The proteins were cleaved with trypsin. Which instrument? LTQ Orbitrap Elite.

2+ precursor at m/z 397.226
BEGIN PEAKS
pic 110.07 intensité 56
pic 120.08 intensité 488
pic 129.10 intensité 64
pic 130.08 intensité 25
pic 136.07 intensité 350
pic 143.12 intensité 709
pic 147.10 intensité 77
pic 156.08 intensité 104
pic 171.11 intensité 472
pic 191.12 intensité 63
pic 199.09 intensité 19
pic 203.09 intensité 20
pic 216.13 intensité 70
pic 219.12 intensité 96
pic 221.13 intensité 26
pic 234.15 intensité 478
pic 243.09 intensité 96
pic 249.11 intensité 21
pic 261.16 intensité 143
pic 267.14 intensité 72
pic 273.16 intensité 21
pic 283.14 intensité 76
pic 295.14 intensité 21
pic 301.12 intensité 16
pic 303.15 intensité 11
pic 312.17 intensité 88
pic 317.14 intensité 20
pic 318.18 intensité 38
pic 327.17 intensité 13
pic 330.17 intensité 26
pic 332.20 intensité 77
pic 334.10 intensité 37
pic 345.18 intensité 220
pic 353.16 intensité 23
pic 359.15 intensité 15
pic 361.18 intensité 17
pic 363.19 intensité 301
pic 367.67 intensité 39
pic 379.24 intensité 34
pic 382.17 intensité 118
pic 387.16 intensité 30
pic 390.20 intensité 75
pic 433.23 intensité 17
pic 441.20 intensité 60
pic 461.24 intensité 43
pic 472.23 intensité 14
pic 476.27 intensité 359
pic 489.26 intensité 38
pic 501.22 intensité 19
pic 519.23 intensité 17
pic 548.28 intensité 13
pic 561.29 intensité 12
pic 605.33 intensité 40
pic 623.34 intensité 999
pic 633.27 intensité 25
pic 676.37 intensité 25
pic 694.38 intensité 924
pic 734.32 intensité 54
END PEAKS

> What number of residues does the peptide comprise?
A total of 7 residues.

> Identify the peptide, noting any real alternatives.
VAFLESK
Confidence: 98%
Runners-up: n/a

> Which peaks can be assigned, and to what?
234.15 = y2, 363.19 = y3, 476.27 = y4, 623.34 = y5, 312.17 = y5 2+, 694.38 = y6, 171.11 = b2, 318.18 = b3, 345.18 = y3-H2O, 605.33 = y5-H2O, 676.37 = y6-H2O, 143.12 = a2, 261.16 = internal FL, 330.17 = internal LES, 332.20 = internal AFL, 390.20 = internal FLE, 461.24 = internal AFLE, 120.08 = imm F

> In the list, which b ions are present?
b2 and b3.

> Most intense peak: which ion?
Identity of m/z 623.34: y5 - the last 5 residues (FLESK), charge 1+.

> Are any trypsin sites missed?
The peptide contains none.